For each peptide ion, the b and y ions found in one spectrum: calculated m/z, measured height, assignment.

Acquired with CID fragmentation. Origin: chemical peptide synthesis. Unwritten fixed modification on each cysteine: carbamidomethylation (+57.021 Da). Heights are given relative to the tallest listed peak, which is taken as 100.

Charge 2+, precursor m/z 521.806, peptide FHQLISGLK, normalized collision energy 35
285.13	69	b2
317.22	3	y3
404.25	10	y4
413.19	18	b3
448.27	1	y8^2
448.75	55	b8^2
517.33	2	y5
630.42	26	y6
639.36	6	b5
726.39	2	b6
758.48	100	y7
783.41	2	b7
896.50	9	b8

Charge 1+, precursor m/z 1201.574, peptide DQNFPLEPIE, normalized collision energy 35
358.14	4	b3
487.24	5	y4
505.20	10	b4
602.26	3	b5
697.38	65	y6
715.34	5	b6
844.38	100	b7
941.44	2	b8
958.49	6	y8
1054.52	32	b9
1086.55	2	y9

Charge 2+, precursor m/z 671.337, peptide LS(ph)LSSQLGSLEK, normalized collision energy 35
276.16	11	y2
281.09	9	b2
387.72	3	y7^2
389.24	21	y3
394.17	4	b3
431.24	2	y8^2
474.75	3	y9^2
476.27	36	y4
481.21	4	b4
531.30	9	y10^2
533.29	100	y5
568.24	4	b5
614.79	72	y11^2
646.38	58	y6
696.30	4	b6
774.44	26	y7
809.38	10	b7
861.47	55	y8
866.40	3	b8
948.50	69	y9
953.43	25	b9
1061.58	23	y10
1066.52	2	b10
1195.56	8	b11
1228.58	2	y11

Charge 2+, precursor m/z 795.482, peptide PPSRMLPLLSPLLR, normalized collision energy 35
438.25	18	b4
498.34	21	y4
503.30	3	b9^2
546.82	9	b10^2
569.29	9	b5
585.37	18	y5
595.34	18	b11^2
651.88	12	b12^2
654.91	21	y11^2
682.37	32	b6
698.46	38	y6
708.43	6	b13^2
746.96	38	y13^2
779.42	9	b7
892.51	15	b8
908.59	100	y8
1005.59	29	b9
1021.68	41	y9
1092.62	26	b10
1152.72	56	y10
1302.76	12	b12
1415.84	41	b13

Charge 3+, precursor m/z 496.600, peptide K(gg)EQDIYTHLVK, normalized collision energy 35
147.11	8	y1
246.18	11	y2
248.67	6	y4^2
250.63	13	b3^2
299.19	8	y5^2
308.14	11	b4^2
359.27	17	y3
364.68	8	b5^2
372.19	27	b2
380.72	55	y6^2
437.26	100	y7^2
446.21	8	b6^2
496.32	2	y4
500.25	1	b3
558.81	24	y9^2
565.27	24	b8^2
597.37	78	y5
615.27	90	b4
621.81	32	b9^2
623.33	16	y10^2
671.34	58	b10^2
728.36	48	b5
760.44	87	y6
873.52	3	y7
891.42	4	b6
992.47	2	b7

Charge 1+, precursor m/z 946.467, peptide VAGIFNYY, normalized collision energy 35
341.22	3	b4
345.14	7	y2
459.19	7	y3
488.29	15	b5
602.33	20	b6
606.26	25	y4
719.34	4	y5
765.39	100	b7
776.36	11	y6
847.40	3	y7

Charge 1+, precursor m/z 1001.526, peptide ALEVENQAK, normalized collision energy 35
314.17	16	b3
346.21	12	y3
413.24	11	b4
460.25	76	y4
542.28	27	b5
589.29	55	y5
656.33	17	b6
688.36	100	y6
784.38	62	b7
817.41	38	y7
855.42	50	b8
930.49	4	y8

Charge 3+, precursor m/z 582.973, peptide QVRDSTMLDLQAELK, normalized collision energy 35
260.20	20	y2
344.17	2	b6^2
351.21	7	y6^2
384.24	1	b3
389.24	13	y3
408.73	8	y7^2
409.69	20	b7^2
460.28	38	y4
465.27	31	y8^2
466.24	36	b8^2
523.75	62	b9^2
530.79	16	y9^2
588.34	13	y5
644.32	30	b11^2
679.84	22	b12^2
687.34	17	b6
701.42	39	y6
744.36	37	b13^2
760.39	5	y13^2
800.90	77	b14^2
809.93	1	y14^2
816.45	100	y7
818.38	43	b7
929.53	32	y8
931.47	9	b8
1046.49	10	b9
1060.57	4	y9
1159.58	1	b10